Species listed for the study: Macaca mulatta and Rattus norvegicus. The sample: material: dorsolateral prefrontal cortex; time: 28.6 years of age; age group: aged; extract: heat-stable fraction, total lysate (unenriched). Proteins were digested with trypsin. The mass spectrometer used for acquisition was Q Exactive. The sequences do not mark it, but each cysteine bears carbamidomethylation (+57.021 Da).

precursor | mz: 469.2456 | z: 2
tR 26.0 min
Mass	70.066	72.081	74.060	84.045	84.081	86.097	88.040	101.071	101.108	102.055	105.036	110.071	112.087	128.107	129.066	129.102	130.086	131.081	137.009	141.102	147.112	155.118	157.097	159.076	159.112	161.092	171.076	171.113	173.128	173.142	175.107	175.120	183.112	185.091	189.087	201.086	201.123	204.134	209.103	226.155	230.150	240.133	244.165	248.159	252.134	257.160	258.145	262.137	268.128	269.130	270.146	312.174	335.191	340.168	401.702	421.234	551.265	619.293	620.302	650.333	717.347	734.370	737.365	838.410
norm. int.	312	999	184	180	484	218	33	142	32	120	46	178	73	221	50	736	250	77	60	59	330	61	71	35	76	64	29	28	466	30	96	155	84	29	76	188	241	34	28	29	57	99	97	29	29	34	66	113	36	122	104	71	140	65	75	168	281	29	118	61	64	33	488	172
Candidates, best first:
  VTSVSESTK (99%)
Modified residues: none
Explained intensity: 61%
Backbone bonds with an ion: 7 of 8
Fragment ions: 72.081 [V immonium] | 74.060 [T immonium] | 84.045 [E-H2O immonium] | 84.081 [K-NH3 immonium] | 101.108 [K immonium] | 102.055 [E immonium] | 129.102 [y1-H2O] | 130.086 [y1-NH3] | 147.112 [y1] | 161.092 [int(TS-CO)] | 171.076 [int(TS-H2O)] | 173.128 [a2] | 183.112 [b2-H2O] | 189.087 [int(TS)] | 201.123 [b2] | 230.150 [y2-H2O] | 248.159 [y2] | 270.146 [b3-H2O] | 335.191 [y3] | 551.265 [y5] | 650.333 [y6] | 737.365 [y7] | 838.410 [y8]